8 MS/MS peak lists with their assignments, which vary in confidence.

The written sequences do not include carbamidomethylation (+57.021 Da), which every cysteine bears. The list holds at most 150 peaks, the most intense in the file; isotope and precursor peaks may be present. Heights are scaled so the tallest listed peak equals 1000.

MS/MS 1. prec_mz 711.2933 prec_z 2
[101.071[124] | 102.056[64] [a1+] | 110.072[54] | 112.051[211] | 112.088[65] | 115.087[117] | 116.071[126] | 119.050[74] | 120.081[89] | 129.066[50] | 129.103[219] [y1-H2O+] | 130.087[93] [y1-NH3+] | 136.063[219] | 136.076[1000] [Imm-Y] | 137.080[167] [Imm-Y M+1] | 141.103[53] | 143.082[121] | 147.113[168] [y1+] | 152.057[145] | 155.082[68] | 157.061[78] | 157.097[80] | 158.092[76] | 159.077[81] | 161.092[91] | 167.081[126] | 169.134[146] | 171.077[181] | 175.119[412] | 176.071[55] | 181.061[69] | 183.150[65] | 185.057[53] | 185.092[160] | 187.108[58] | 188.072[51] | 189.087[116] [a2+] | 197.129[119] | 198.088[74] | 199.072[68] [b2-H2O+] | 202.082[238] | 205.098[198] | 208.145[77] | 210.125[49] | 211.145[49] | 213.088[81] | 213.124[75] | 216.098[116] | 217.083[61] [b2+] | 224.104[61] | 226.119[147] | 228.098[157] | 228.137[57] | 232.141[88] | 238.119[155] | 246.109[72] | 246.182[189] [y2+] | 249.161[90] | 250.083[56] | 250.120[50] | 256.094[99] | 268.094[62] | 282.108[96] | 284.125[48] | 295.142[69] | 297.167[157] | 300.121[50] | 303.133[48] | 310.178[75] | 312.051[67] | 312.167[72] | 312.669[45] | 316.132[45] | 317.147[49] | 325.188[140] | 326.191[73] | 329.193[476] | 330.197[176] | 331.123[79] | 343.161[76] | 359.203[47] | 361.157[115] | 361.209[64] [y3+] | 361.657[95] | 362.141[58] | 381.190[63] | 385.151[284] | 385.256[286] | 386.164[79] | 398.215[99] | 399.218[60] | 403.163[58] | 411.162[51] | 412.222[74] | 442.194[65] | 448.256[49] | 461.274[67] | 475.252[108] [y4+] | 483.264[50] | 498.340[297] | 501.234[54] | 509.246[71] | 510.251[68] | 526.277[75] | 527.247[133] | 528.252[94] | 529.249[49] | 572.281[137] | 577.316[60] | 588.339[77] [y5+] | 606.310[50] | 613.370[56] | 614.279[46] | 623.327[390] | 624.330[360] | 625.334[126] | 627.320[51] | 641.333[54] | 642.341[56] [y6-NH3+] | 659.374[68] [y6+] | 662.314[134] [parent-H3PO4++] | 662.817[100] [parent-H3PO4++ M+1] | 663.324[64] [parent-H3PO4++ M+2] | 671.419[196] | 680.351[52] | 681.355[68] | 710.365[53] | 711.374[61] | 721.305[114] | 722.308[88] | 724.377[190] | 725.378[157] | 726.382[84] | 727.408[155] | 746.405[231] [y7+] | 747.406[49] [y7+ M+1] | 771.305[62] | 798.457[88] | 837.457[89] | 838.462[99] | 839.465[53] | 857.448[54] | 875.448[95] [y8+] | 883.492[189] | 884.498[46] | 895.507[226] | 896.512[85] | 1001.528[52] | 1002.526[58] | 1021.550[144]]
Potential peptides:
1. ESS(ph)YESALNDVK	moderate, 75%
2. ESSY(ph)ESALNDVK	very low, 15%
3. ES(ph)SYESALNDVK	very low, 10%
The fragments leave the site open.
Protein: LIM and Rho-GAP domain-containing protein (amyc, Q7SH40); Precursor neutral mass: 1420.572 Da

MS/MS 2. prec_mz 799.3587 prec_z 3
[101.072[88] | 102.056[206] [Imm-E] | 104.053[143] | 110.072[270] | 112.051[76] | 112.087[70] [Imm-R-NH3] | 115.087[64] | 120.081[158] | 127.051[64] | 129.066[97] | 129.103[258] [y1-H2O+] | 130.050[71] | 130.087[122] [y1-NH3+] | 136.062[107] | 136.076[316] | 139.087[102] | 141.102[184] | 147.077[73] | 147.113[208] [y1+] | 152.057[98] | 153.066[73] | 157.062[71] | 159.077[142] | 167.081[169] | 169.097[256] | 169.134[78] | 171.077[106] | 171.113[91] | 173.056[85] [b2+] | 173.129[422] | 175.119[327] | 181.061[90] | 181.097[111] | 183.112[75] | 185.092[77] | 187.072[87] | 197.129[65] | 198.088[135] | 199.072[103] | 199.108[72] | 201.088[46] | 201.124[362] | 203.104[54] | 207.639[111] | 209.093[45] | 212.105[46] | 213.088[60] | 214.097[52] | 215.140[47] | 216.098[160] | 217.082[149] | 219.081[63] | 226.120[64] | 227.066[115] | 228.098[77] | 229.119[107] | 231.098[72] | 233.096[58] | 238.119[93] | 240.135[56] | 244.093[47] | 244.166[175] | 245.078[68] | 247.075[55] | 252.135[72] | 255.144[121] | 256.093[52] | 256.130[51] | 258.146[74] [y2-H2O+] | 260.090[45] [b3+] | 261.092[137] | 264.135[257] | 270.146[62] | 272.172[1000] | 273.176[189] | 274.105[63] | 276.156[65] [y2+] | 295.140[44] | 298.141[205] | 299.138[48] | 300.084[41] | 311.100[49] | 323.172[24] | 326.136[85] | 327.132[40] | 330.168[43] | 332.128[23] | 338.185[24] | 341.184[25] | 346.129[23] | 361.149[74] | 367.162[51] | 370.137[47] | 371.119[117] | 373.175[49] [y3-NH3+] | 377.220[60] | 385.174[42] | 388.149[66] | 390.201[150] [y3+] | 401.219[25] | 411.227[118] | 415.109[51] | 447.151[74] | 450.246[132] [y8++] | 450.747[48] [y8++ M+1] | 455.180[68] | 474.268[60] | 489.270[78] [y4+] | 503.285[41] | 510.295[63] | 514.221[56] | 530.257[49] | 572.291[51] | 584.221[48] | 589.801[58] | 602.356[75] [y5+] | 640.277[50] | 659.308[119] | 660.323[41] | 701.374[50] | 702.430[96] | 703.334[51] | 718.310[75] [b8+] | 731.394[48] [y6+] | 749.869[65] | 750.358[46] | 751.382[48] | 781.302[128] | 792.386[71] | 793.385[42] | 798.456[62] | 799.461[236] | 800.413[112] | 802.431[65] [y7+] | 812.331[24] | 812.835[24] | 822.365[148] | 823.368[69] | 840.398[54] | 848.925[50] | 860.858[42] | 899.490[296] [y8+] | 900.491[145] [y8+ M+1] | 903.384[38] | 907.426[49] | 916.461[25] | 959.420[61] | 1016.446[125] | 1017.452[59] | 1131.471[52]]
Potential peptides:
1. GDSSAGSRPDS(ph)ATEVPAELVNEK	low, 45%
2. GDSSAGSRPDSAT(ph)EVPAELVNEK	very low, 25%
3. GDSS(ph)AGSRPDSATEVPAELVNEK	very low, 10%
4. GDS(ph)SAGSRPDSATEVPAELVNEK	very low, 5%
5. something unlisted	very low, 15%
The fragments leave the site open.
Protein: Purine transporter (NCU01882, V5IRE8); Precursor neutral mass: 2395.054 Da

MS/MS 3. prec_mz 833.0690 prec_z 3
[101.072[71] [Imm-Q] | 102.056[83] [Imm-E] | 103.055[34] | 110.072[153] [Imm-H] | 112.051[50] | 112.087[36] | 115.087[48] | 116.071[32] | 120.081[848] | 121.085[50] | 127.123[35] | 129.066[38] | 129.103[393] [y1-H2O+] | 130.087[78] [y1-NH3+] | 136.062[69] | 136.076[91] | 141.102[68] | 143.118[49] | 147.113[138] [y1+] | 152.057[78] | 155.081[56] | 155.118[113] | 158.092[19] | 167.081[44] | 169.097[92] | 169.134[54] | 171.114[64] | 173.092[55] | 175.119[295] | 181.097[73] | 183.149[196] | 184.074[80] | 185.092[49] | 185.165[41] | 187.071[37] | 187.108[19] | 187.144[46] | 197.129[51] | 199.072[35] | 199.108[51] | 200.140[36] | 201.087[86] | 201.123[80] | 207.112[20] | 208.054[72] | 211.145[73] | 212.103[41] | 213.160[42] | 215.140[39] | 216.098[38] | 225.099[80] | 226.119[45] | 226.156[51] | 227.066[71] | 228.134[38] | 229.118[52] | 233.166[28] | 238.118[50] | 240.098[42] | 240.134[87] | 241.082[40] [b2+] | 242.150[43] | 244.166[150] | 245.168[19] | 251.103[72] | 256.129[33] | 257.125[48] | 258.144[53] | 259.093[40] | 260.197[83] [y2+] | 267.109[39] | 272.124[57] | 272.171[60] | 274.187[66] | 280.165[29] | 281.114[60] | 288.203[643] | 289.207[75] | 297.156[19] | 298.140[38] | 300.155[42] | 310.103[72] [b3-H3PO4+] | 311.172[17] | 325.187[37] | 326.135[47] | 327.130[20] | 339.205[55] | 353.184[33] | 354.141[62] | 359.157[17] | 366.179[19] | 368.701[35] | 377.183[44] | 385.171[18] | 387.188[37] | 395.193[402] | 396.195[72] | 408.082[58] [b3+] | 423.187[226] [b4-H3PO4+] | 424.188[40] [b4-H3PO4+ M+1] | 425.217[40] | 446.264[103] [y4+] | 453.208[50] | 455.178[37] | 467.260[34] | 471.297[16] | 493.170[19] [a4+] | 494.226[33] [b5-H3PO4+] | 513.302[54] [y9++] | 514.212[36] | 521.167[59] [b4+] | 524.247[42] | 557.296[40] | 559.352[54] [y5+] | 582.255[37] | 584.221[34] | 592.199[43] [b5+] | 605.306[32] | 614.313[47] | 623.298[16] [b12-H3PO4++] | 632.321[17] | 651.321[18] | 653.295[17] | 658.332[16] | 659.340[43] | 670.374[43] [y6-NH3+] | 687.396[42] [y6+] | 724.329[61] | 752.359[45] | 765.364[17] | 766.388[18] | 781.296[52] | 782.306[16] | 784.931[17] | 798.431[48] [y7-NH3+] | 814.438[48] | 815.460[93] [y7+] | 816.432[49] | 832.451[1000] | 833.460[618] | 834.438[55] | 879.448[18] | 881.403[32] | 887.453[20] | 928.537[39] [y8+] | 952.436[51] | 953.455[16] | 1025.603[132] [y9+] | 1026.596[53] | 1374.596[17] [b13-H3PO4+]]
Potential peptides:
1. (pyro)-QES(ph)IAEAVSHEVEPIQQIGELK	very high, 98%
Modifications: cyclisation to pyroglutamate on the N-terminus and phosphorylation on S3; Precursor error: +2.7 ppm; Matched intensity: 19%; Protein: ER membrane protein (pkr1, Q7SE67); Precursor neutral mass: 2496.185 Da

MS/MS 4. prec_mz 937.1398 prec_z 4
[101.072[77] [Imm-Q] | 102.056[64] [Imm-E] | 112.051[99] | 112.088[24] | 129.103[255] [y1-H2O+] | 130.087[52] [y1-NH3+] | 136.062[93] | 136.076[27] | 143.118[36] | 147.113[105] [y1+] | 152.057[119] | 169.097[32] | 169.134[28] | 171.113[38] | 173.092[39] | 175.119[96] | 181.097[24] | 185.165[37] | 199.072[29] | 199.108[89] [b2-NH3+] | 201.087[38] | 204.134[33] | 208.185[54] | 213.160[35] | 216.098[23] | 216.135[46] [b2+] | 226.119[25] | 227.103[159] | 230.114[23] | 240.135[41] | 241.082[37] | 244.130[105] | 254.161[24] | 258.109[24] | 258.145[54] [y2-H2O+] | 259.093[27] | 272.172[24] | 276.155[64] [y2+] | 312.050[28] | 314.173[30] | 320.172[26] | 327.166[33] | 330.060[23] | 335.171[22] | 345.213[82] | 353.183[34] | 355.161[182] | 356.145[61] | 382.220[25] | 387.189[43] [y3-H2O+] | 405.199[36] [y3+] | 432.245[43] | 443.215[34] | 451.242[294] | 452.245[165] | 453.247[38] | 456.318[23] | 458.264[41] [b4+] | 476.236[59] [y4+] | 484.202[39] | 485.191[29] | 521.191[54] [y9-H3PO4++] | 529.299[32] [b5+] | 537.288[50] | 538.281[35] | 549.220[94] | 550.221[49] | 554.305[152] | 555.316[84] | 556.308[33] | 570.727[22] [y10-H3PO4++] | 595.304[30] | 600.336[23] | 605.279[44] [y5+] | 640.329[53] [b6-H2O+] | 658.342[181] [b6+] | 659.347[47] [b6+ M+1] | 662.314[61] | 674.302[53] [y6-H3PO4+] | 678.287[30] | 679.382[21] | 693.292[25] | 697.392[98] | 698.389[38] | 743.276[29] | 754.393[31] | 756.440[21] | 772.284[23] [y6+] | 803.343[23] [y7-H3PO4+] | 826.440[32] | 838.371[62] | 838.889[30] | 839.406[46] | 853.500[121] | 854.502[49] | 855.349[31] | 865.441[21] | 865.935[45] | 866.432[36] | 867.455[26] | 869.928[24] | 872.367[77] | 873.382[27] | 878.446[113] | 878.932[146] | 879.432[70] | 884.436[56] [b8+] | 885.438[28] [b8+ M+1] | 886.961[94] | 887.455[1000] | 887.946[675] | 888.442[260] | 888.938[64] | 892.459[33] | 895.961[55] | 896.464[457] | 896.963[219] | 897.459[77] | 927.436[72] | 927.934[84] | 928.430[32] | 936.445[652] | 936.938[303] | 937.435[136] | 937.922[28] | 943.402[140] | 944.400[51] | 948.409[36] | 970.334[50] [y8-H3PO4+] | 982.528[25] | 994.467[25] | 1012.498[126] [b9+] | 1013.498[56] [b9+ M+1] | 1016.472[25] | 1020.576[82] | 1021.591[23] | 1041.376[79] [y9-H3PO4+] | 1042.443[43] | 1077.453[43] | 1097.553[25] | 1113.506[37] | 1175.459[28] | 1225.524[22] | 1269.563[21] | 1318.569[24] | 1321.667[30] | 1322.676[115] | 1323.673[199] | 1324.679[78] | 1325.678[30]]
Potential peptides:
1. SKLEAEPEQPEEEEEKPEQEAAVAS(ph)ES(ph)EAEEK	high, 90%
Modifications: phosphorylation on S25 and phosphorylation on S27; Precursor error: -1.0 ppm; Matched intensity: 16%; Protein: DNA-directed RNA polymerase subunit (NCU07166, Q1K5X0); Precursor neutral mass: 3744.530 Da

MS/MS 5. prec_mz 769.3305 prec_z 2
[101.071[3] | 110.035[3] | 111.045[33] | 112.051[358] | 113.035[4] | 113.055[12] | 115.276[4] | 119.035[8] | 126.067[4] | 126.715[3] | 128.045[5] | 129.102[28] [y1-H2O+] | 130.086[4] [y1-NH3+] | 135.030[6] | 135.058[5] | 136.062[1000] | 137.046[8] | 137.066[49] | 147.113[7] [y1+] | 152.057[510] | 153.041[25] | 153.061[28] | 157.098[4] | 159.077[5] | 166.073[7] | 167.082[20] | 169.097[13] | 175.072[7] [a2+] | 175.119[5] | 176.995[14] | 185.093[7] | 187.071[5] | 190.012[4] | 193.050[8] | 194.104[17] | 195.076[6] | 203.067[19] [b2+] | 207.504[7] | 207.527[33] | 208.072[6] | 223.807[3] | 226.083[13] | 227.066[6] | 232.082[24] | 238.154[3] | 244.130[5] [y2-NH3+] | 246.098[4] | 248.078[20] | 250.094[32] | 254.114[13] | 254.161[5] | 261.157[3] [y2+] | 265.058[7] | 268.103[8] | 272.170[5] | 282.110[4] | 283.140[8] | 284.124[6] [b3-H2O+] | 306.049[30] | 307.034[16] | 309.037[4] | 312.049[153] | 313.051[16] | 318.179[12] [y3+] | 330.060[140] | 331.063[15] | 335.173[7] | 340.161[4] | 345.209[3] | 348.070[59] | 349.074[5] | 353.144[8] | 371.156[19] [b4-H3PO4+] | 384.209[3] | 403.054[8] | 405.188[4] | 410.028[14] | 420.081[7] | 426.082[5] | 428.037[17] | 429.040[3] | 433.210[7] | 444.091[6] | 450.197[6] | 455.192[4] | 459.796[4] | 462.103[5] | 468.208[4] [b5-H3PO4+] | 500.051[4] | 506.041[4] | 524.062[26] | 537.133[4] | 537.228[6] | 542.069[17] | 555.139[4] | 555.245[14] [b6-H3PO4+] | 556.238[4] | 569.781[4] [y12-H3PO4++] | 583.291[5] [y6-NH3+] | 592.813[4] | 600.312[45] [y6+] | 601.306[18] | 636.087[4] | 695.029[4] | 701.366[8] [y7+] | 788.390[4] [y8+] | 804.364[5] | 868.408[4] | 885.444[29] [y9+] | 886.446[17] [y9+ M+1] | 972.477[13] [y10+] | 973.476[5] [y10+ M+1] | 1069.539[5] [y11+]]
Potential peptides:
1. DSVS(ph)PSPSTPANGNK	high, 90%
Modifications: phosphorylation on S4; Precursor error: +0.5 ppm; Matched intensity: 8%; Protein: Homeobox domain-containing protein (kal-1, Q7S7W0); Precursor neutral mass: 1536.646 Da

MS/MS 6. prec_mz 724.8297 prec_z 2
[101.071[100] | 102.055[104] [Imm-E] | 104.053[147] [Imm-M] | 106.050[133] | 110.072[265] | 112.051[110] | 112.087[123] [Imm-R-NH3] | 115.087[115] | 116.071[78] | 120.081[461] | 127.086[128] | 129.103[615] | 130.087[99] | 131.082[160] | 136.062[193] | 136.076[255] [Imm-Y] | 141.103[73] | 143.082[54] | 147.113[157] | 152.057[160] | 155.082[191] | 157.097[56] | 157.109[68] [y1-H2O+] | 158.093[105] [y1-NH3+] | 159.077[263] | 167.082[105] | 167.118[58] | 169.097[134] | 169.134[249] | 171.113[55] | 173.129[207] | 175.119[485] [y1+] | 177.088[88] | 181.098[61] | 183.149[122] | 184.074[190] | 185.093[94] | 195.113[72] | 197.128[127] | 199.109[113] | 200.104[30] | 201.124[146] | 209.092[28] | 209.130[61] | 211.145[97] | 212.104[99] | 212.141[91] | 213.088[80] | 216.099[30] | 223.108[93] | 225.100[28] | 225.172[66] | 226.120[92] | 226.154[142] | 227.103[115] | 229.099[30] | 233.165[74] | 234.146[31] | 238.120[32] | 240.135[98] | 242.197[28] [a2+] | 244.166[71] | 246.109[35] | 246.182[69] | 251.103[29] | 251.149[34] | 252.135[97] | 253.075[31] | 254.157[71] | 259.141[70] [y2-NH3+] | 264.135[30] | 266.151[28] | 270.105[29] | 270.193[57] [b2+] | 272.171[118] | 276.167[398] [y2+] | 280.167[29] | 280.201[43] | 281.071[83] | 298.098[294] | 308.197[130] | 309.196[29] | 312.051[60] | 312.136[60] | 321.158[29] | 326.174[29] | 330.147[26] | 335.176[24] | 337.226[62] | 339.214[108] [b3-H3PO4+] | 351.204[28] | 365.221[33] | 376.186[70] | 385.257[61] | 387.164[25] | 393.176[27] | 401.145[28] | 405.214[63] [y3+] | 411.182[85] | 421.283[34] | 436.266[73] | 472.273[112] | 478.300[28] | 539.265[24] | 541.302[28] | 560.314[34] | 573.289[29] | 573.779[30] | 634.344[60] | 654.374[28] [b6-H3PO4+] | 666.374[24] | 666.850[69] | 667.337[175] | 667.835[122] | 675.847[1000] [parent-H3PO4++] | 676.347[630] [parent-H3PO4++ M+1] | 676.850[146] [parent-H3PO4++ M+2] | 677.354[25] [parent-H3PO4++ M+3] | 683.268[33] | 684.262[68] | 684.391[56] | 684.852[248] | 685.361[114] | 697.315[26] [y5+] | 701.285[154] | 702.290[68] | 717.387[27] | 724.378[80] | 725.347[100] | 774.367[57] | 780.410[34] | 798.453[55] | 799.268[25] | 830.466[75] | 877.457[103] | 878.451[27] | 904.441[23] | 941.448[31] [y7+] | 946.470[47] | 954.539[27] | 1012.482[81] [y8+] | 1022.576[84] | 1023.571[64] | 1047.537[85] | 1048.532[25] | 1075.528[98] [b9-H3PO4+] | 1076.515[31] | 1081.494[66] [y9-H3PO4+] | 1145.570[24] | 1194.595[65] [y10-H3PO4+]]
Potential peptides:
1. RIS(ph)AMIYEETR	high, 90%
Modifications: phosphorylation on S3; Precursor error: -5.7 ppm; Matched intensity: 28%; Protein: Histone H4 (hH4-1, P04914); Precursor neutral mass: 1447.645 Da

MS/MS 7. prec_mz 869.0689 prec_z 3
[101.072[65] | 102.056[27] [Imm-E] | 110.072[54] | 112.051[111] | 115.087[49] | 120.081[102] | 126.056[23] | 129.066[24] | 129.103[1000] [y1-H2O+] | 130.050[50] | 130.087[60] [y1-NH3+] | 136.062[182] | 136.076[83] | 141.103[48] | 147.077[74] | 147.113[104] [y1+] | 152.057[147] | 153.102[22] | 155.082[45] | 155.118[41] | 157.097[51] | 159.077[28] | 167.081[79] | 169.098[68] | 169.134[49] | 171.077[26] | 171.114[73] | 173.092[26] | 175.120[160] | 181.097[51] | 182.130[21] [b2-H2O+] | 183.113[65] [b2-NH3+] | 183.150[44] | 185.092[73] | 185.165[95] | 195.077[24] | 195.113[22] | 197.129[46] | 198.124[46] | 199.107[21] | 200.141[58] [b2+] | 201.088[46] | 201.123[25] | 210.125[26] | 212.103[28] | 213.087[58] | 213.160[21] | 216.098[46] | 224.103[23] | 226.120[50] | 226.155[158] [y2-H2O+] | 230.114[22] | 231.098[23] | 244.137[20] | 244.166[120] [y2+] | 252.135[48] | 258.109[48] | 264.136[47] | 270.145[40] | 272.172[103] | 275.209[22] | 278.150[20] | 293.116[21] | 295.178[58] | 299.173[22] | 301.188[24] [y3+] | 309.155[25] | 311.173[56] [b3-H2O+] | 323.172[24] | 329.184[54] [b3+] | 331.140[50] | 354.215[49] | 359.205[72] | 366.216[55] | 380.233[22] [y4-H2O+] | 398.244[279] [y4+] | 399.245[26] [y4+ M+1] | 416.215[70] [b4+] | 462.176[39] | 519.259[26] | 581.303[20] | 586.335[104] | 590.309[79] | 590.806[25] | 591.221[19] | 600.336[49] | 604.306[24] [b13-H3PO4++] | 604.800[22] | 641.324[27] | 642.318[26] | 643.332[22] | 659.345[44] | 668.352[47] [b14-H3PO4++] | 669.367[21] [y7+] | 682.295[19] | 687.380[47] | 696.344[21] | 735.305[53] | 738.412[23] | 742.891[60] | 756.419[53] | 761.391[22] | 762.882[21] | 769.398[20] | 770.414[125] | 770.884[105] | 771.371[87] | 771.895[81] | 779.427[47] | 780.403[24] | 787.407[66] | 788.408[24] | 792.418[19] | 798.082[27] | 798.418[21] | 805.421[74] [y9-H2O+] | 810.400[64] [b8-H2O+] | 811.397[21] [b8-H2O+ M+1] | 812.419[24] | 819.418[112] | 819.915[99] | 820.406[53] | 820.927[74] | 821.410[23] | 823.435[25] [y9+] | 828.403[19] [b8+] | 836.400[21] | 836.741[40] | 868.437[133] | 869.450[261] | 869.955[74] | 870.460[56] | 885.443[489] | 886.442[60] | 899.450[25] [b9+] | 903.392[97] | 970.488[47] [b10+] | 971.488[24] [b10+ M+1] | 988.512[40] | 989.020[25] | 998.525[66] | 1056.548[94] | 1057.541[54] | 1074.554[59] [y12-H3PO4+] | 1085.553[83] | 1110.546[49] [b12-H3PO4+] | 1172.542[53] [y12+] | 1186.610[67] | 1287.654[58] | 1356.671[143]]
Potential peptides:
1. KAESPLSDAAAS(ph)PKPT(ph)APGPSSPGPK	moderate, 70%
2. KAESPLSDAAAS(ph)PKPTAPGPSS(ph)PGPK	very low, 20%
3. KAESPLSDAAAS(ph)PKPTAPGPS(ph)SPGPK	very low, 5%
The fragments leave the site open.
Protein: S-adenosyl-L-methionine-dependent methyltransferase (NCU08988, Q7S2Y1); Precursor neutral mass: 2604.185 Da

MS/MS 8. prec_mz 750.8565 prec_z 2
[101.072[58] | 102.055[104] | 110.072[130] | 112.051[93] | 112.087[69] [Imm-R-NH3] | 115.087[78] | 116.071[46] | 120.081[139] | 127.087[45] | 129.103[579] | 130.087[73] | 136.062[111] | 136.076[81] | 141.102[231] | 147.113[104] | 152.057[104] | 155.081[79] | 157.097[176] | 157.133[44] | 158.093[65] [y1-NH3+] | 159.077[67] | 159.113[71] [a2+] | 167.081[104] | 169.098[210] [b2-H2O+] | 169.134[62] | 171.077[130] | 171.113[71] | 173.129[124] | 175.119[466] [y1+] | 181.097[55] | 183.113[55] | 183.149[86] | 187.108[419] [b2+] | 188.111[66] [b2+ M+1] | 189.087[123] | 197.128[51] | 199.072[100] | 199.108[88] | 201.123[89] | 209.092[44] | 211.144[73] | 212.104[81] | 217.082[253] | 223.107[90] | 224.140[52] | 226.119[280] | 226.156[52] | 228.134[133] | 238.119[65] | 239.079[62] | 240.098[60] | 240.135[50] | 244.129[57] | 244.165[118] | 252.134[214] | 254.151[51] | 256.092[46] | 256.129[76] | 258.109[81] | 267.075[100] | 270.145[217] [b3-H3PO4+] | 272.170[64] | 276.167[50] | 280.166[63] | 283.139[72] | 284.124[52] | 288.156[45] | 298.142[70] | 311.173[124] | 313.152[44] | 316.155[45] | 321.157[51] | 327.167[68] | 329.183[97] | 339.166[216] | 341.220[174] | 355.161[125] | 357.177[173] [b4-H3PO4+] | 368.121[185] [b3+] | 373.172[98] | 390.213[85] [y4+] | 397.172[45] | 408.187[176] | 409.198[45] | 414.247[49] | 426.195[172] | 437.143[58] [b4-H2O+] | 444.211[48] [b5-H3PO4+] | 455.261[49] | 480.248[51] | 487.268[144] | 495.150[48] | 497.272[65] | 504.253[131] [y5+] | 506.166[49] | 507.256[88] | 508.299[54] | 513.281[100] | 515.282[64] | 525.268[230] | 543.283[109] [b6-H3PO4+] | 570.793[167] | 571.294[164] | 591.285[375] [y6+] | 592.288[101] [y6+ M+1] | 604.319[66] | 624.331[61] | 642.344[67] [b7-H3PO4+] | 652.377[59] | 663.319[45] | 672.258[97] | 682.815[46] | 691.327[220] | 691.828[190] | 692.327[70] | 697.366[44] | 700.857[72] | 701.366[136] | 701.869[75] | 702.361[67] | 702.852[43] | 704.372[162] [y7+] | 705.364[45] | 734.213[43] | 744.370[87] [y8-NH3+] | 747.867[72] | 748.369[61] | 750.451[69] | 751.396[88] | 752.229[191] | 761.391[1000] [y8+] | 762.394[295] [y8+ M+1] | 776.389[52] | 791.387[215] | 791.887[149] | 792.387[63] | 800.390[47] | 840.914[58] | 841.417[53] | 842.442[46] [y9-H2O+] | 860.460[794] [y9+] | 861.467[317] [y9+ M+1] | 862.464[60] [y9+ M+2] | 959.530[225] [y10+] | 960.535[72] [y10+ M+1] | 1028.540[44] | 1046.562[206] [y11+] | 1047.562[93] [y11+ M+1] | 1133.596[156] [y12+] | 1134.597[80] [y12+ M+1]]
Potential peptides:
1. SVT(ph)SSVVGLSNGSAR	low, 60%
2. S(ph)VTSSVVGLSNGSAR	low, 40%
The fragments leave the site open.
Protein: Mannosyl-oligosaccharide glucosidase (NCU01768, Q7RU87); Precursor neutral mass: 1499.698 Da

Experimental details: The analysed material came from Neurospora crassa. The proteins had been digested by trypsin. For these measurements the instrument was Q Exactive.